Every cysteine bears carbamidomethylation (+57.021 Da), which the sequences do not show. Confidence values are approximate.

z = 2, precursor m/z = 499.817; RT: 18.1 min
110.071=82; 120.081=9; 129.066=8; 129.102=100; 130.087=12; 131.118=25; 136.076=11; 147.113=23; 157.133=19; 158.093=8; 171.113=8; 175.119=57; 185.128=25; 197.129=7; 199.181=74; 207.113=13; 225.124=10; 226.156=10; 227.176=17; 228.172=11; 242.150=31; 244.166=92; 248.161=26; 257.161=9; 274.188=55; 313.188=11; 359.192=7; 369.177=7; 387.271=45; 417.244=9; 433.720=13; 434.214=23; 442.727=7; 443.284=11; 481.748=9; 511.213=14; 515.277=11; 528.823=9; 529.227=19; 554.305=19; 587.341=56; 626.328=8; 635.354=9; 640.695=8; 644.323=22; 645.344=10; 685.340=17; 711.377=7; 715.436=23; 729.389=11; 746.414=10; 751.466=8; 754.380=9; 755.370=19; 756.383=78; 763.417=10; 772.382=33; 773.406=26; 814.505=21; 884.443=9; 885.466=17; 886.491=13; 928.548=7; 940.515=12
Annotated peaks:
147.113 y1
248.161 y2
587.341 y5
715.436 y6
814.505 y7
185.128 b2
751.466 b7
129.102 y1-H2O
130.087 y1-NH3
359.192 y3-H2O
157.133 a2
Best hit: LAVKPIETK (0.99)
Chemical formula: C46H83N11O13
Explained intensity: 23%
Backbone bonds with an ion: 5 of 8
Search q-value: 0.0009
Protein match: PSME3-interacting protein (Psme3ip1, Q91WE2)
Residues: 135-143
Taxon: Mus musculus
Precursor neutral mass: 997.619 Da
Another precursor seems to contribute: LQAMHLER (2+), giving y1 175.119, b2 242.150, b3 313.188, y3 417.244, y4 554.305, y6 756.383, y7 884.443

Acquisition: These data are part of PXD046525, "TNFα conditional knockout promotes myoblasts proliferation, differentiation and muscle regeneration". The sample material stems from Mus musculus. The sample: material: primary myoblasts; genotype: floxed control (Tnf flox); time: 2 days differentiation; extract: cytoplasmic protein fraction. Proteins were digested with trypsin. Fragmentation was carried out by HCD, with Orbitrap Exploris 480 as the instrument.